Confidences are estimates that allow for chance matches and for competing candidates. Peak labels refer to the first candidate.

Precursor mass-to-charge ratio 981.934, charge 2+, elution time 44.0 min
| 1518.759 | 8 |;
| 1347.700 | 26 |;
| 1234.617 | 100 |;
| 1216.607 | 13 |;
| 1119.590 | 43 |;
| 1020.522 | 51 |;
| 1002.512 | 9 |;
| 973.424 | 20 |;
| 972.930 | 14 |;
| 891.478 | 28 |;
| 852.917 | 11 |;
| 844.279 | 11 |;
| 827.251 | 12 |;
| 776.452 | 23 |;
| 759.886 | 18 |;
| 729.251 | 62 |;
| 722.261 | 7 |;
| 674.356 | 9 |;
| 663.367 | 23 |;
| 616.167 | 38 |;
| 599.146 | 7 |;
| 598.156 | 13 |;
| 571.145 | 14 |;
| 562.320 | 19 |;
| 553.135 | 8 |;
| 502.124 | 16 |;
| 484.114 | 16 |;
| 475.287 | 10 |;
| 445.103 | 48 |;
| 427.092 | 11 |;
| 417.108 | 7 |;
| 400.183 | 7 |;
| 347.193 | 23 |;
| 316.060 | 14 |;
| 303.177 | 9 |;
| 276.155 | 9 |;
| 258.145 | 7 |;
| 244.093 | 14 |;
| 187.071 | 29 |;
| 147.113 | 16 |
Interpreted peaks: 1234.617 = y11, 729.251 = b7, 1020.522 = y9, 445.103 = b4, 1119.590 = y10, 616.167 = b6, 187.071 = internal GE, 891.478 = y8, 1347.700 = y12, 663.367 = y6, 347.193 = y3, 776.452 = y7, 973.424 = prec-17^2, 562.320 = y5, 759.886 = y14^2, 502.124 = b5, 147.113 = y1, 484.114 = b5-18, 244.093 = internal GEG, 972.930 = prec-18^2, 316.060 = b3, 1216.607 = y11-18, 598.156 = b6-18, 827.251 = b8-17, 427.092 = b4-18, 852.917 = y16^2, 844.279 = b8, 475.287 = y4, 1002.512 = y9-18, 276.155 = y2, 674.356 = y12^2, 1518.759 = y14, 400.183 = internal GNID, 599.146 = b6-17, 417.108 = a4, 258.145 = y2-18
ID: C[+39.9949]DGEGNIDVEDLTSKAEK
Chance of being right: 0.75
Could also be: none in contention

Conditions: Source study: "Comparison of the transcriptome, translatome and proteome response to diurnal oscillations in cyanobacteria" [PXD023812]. The analysed material came from Synechocystis sp. PCC 6803 substr. GT-I. Sample conditions: strain: PCC 6803 substrain GT-I; material: cells; medium: BG-11; setting: turbidostat photobioreactor, artificial day-night light regime, 7% CO2. The proteins were cleaved with trypsin. The fragmentation method was HCD, and the measurements were made on Q Exactive HF.